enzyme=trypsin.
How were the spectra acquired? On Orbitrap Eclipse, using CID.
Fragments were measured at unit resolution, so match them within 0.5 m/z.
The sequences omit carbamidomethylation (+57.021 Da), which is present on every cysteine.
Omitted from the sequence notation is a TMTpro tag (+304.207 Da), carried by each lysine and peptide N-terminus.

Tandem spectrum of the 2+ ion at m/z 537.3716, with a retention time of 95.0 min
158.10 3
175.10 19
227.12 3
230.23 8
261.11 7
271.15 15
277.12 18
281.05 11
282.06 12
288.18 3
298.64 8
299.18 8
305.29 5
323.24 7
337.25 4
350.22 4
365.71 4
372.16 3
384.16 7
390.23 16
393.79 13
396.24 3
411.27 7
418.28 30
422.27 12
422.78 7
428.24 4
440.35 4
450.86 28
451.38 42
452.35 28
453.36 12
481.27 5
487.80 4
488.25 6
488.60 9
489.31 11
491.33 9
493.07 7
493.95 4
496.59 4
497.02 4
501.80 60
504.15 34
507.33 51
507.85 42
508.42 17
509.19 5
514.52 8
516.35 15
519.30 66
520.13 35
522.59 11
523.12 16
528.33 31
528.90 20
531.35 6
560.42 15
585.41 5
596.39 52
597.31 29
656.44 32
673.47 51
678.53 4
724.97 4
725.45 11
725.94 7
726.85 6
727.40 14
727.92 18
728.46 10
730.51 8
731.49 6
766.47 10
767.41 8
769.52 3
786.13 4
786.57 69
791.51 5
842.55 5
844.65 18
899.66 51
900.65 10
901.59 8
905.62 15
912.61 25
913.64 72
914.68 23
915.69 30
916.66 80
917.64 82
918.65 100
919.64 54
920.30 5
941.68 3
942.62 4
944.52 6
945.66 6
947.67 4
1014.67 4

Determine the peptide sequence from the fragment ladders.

Precursor m/z = 537.3716, charge = 2+, neutral mass = 1072.729 Da.

Take water plus a proton (19.018) as the start and read the y series from the C-terminus:
y1 175.10: +156.08 = R
y2 288.18: +113.08 = L/I
y4 514.52: +226.34 = tentatively E + P, or L/I + L/I, order unknown
y5 585.41: +70.89 = A
y6 656.44: +71.03 = A
End of the y ladder to MH+: 417.30 = L/I with the terminal +304.21

The b ions, taken from the N-terminus, build up from a proton (1.007):
b1 418.28: +417.27 = L/I with the terminal +304.21
b2 489.31: +71.03 = A
b3 560.42: +71.11 = A
b4 673.47: +113.05 = L/I
b5 786.57: +113.10 = L/I
b6 899.66: +113.09 = L/I
Subtract the last b ion from the whole peptide (MH+, less water): 156.07 = R

We match the spectrum to LAALLLR, calculated mass 1072.729 Da. Telling L from I takes more than these masses.

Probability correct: 95%
Matched peaks:
175.10 y1 +R
288.18 y2 +L
514.52 y4 +LL
585.41 y5 +A
656.44 y6 +A
418.28 b1 +L
489.31 b2 +A
560.42 b3 +A
673.47 b4 +L
786.57 b5 +L
899.66 b6 +L
158.10 y1-NH3
271.15 y2-NH3
390.23 a1
528.33 p-H2O²⁺
900.65 b6 iso1